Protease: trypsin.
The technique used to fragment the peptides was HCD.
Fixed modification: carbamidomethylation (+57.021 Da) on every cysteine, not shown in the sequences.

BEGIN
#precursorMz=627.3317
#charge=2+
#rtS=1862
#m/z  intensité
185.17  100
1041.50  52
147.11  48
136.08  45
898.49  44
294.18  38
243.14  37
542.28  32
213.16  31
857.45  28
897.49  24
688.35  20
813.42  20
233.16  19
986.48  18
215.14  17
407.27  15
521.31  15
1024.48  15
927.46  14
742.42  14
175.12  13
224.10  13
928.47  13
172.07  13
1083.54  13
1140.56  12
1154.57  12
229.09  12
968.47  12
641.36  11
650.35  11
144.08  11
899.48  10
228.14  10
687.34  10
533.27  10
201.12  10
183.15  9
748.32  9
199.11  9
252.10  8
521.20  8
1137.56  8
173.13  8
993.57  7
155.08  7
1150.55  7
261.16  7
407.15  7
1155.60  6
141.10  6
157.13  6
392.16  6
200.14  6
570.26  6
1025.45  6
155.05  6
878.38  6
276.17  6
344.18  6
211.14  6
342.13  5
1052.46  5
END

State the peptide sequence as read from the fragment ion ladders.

Neutral precursor mass: 1252.649 Da, from m/z 627.3317 at charge 2+.

From a start of water plus a proton (19.018), the y ions read from the C-terminal end:
y1 147.11: +128.09 = K
y2 294.18: +147.07 = F
y3 407.27: +113.09 = L/I
y4 521.31: +114.04 = N
y5 650.35: +129.04 = E
y6 813.42: +163.07 = Y
y7 927.46: +114.04 = N
y8 1041.50: +114.04 = N
Last y ion to MH+: 212.16 = a gap consistent with L/I + V

Together the steps give [gap 212.16]NNYENLFK, with each open stretch written as its mass. Any L could be I.

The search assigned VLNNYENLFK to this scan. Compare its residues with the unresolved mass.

212.16 = VL (calculated 212.152)
The whole peptide comes to 1252.645 Da, against 1252.649 measured.

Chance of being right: 99%
Peak labels: {"136.08": "imm Y", "147.11": "y1", "185.17": "a2", "200.14": "int LN-CO", "213.16": "b2", "228.14": "int LN", "229.09": "int NN", "294.18": "y2", "392.16": "int NNY", "407.15": "int NYE", "407.27": "y3", "521.20": "int NNYE", "521.31": "y4", "650.35": "y5", "813.42": "y6", "927.46": "y7", "1024.48": "y8-NH3", "1041.50": "y8", "1137.56": "y9-NH3"}